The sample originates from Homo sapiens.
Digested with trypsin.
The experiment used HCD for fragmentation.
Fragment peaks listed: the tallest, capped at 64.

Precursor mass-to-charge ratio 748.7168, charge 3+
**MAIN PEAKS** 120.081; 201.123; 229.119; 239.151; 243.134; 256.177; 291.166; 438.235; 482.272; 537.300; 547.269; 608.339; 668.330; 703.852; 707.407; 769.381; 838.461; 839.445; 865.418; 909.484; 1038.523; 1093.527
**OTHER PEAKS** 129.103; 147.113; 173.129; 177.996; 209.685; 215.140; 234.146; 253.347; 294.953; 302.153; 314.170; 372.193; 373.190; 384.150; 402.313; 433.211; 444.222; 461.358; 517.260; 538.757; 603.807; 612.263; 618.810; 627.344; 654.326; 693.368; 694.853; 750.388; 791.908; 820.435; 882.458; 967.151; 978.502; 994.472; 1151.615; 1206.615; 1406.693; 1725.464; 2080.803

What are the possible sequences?
- VRPEPNGDLDLEAMVAVFGSK - 0.99

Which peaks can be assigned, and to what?
y1 147.113 | y2 234.146 | y3 291.166 | y4 438.235 | y5 537.300 | y6 608.339 | y7 707.407 | y8 838.461 | y9 909.484 | y10 1038.523 | y11 1151.615 | b2 256.177 | b4 482.272 | b6 693.368 | b7 750.388 | b8 865.418 | b8^2+ 433.211 | b9 978.502 | b10 1093.527 | b10^2+ 547.269 | b11 1206.615 | b11^2+ 603.807 | b12^2+ 668.330 | b13 1406.693 | b13^2+ 703.852 | y1-18 129.103 | y8-18 820.435 | b2-17 239.151 | b2-17^2+ 120.081 | b10-17^2+ 538.757 | b13-18^2+ 694.853 | int(DL-28) 201.123 | int(LE-28) 215.140 | int(DL) 229.119 | int(LE) 243.134 | int(AMV) 302.153 | int(LEA) 314.170 | int(AMVA) 373.190 | int(PNGD) 384.150 | int(PNGDLD) 612.263

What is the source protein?
tRNA (34-2'-O)-methyltransferase regulator WDR6 (WDR6, Q9NNW5), residues 70 to 90.

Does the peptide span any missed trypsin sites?
Zero.

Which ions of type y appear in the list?
y1, y2, y3, y4, y5, y6, y7, y8, y9, y10 and y11.